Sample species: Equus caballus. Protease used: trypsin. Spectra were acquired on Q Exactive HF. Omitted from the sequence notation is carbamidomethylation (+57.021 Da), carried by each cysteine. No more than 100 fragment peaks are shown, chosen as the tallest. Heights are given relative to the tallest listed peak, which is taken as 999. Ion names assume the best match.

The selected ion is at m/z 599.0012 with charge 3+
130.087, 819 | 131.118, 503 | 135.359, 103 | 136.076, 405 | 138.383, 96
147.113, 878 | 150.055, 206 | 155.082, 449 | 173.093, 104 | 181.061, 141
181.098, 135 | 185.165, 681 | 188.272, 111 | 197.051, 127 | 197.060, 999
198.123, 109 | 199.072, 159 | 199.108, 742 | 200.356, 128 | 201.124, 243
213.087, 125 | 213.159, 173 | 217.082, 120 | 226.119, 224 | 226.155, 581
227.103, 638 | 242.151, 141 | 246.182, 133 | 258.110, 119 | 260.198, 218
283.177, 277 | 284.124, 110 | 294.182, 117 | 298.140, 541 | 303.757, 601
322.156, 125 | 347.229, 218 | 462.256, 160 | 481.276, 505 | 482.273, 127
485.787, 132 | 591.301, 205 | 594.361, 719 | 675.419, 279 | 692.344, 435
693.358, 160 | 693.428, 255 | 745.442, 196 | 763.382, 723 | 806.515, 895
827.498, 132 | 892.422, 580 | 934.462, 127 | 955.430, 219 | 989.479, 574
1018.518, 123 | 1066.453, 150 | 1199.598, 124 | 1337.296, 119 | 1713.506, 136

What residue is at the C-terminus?
The residue is lysine (K).

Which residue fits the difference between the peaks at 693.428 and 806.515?
The gap amounts to 113.087; the matching residue is leucine or isoleucine (L/I) at residue mass 113.084.

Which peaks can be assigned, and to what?
147.113 = y1; 246.182 = y2; 347.229 = y3; 462.256 = y4; 591.301 = y5; 692.344 = y6; 763.382 = y7; 892.422 = y8; 989.479 = y9; 213.159 = b2; 693.428 = b7; 806.515 = b8; 130.087 = y1-NH3; 675.419 = b7-H2O; 185.165 = a2; 283.177 = internal-GPK; 298.140 = internal-PEA

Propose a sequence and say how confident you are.
* VLGPKPTLPEATEDTVK	near certain, 99%

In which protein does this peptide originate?
Gelsolin (GSN, Q28372), residues 222 to 238.

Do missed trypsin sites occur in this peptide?
Zero missed sites.

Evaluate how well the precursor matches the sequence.
The calculated m/z comes out at 598.9998, for an error of +2.4 ppm.

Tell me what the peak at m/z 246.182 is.
m/z 246.182 is labelled y2, which refers to the last 2 residues (VK), charge 1+.